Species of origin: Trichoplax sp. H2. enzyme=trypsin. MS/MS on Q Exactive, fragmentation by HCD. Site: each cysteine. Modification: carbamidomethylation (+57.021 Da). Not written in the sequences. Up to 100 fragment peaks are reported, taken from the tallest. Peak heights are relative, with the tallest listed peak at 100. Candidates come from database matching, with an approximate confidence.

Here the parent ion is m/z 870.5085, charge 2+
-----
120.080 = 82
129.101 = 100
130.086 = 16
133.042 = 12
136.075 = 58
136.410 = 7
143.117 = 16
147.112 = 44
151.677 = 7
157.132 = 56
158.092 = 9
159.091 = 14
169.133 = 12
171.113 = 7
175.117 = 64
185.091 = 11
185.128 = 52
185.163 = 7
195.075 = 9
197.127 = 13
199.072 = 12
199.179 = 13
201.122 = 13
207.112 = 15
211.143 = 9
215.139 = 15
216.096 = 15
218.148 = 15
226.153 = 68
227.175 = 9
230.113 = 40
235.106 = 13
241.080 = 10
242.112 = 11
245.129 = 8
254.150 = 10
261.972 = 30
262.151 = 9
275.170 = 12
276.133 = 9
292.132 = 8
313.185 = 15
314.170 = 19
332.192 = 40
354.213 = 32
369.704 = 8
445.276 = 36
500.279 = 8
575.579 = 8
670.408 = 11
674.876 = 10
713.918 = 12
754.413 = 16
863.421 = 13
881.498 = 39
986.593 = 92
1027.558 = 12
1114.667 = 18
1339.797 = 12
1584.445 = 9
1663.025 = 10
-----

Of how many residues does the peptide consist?
It has 17 residues.

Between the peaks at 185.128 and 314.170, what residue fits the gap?
They sit 129.042 apart, and that matches glutamate (E) (residue mass 129.043).

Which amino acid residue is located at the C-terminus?
Lysine [K].

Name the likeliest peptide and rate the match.
ALESPKQPFLAILGGAK - 0.99

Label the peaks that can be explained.
* 129.101 = y1-H2O+
* 986.593 = y10+
* 120.080 = imm(F)
* 226.153 = int(PK)
* 157.132 = a2+
* 185.128 = b2+
* 147.112 = y1+
* 332.192 = y4+
* 445.276 = y5+
* 354.213 = int(PKQ)
* 314.170 = b3+
* 1114.667 = y11+
* 143.117 = int(LG-CO)
* 130.086 = y1-NH3+
* 754.413 = b7+
* 313.185 = int(SPK)
* 218.148 = y2+
* 201.122 = y2-NH3+
* 199.179 = int(IL-CO)
* 713.918 = y14++
* 275.170 = y3+
* 1339.797 = y13+
* 185.091 = int(SP)
* 670.408 = y13++
* 227.175 = int(IL)
* 245.129 = int(PF)
* 171.113 = int(LG)

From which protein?
Phosphoglycerate kinase (TRIADDRAFT_63295, B3RX85, Trichoplax adhaerens), residues 197 to 213.

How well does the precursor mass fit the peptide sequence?
Computed m/z 870.5064, giving +2.5 ppm error.

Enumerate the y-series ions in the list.
y1, y2, y3, y4, y5, y10, y11, y13 and y14.

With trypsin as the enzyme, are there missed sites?
n = 1; after K6.